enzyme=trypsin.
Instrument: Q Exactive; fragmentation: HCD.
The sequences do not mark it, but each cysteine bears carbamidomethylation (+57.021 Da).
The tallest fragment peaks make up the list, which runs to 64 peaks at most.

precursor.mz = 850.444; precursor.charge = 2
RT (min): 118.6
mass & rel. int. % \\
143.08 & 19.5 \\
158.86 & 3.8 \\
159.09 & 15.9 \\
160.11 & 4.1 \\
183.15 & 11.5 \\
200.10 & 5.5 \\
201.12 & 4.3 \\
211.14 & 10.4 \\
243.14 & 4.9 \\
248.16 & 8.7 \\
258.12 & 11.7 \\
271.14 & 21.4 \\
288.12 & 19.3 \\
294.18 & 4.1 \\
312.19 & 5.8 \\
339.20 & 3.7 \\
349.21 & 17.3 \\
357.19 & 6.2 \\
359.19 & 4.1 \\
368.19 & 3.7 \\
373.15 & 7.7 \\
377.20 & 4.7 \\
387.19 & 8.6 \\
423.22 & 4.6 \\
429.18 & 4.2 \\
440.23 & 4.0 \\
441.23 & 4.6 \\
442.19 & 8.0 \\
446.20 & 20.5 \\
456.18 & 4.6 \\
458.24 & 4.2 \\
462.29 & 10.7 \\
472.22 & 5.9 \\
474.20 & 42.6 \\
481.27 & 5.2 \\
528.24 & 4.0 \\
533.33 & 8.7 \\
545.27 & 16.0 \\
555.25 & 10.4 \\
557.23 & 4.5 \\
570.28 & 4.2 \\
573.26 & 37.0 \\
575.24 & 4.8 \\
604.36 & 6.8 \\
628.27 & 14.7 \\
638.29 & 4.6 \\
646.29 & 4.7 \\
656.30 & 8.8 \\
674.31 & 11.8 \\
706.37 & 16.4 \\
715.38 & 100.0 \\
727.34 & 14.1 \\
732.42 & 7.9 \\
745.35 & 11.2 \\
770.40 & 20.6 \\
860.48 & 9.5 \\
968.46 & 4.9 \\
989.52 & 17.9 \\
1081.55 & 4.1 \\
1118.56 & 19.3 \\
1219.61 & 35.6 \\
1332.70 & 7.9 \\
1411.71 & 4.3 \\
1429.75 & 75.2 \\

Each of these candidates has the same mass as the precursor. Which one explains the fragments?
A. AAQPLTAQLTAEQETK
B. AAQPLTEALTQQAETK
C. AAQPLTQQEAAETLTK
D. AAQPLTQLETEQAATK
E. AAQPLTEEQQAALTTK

Option E, AAQPLTEEQQAALTTK. Count the b and y ions that match: 11 for A, 12 for B, 11 for C, 10 for D and 18 for E.

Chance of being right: 0.99
Matched peaks: 143.08 [b(2)], 183.15 [internal PL-CO], 200.10 [internal AQ], 211.14 [internal PL], 243.14 [a(3)], 248.16 [y(2)], 271.14 [b(3)], 294.18 [internal PLT-H2O], 312.19 [internal PLT], 339.20 [internal QPL], 349.21 [y(3)], 368.19 [b(4)], 441.23 [internal PLTE], 462.29 [y(4)], 481.27 [b(5)], 533.33 [y(5)], 570.28 [internal PLTEE], 604.36 [y(6)], 706.37 [y(13)-H2O²⁺], 715.38 [y(13)²⁺], 732.42 [y(7)], 770.40 [y(14)-H2O²⁺], 860.48 [y(8)], 968.46 [b(9)], 989.52 [y(9)], 1118.56 [y(10)], 1219.61 [y(11)], 1332.70 [y(12)], 1429.75 [y(13)]